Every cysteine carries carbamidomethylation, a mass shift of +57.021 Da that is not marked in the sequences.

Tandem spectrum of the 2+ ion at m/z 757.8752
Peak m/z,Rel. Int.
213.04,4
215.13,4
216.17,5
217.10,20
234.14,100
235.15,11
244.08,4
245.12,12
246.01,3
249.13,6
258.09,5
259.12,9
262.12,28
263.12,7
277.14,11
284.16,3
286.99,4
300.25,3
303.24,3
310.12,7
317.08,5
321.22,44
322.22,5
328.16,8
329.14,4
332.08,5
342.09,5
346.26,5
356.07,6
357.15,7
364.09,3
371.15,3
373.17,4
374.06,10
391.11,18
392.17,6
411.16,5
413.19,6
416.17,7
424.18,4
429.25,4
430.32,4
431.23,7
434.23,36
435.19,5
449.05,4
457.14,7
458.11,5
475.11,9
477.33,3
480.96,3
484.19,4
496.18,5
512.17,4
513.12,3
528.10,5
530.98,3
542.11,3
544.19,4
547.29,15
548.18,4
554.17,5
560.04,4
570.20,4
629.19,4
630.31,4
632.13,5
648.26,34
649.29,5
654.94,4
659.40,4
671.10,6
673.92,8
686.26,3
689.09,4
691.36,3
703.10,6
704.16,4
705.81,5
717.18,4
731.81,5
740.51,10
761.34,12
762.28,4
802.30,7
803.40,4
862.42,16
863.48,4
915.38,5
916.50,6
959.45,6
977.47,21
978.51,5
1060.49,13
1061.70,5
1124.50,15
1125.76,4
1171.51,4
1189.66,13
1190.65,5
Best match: NFEM[Oxidation]DTLTLLSSK
Conf.: secure
Error: +1.6 ppm
Backbone bonds with an ion: 10 of 12
Protein match: Aspartate-semialdehyde dehydrogenase (asd, Q04797)
Location: 28-40
Protein's organism: Bacillus subtilis
Measured neutral mass: 1513.736 Da
Order not fixed by the main ion series: N1-F2, S12-K13
Interpreted peaks:
y2	234.14
y3	321.22
y4	434.23
y5	547.29
y6	648.26
y7	761.34
y8	862.42
y9	977.47
y10	1124.50
b2	262.12
b3	391.11
y2-NH3	217.10
y4-H2O	416.17
y6-H2O	630.31
y9-H2O	959.45
b2-H2O	244.08
b2-NH3	245.12
b3-H2O	373.17
b3-NH3	374.06
b3 isotope	392.17
y4 isotope	435.19
y5 isotope	548.18
y6 isotope	649.29
y7 isotope	762.28
y8 isotope	863.48
y9 isotope	978.51

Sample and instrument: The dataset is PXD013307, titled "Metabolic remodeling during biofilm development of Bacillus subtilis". Species: Bacillus subtilis subsp. subtilis NCIB 3610 = ATCC 6051 = DSM 10. Experimental condition: strain: NCIB 3610; material: pellicle biofilm cells; time: 28 h. The peptides come from proteins digested with trypsin. These are HCD spectra. Fragment m/z values are accurate only to about 0.5.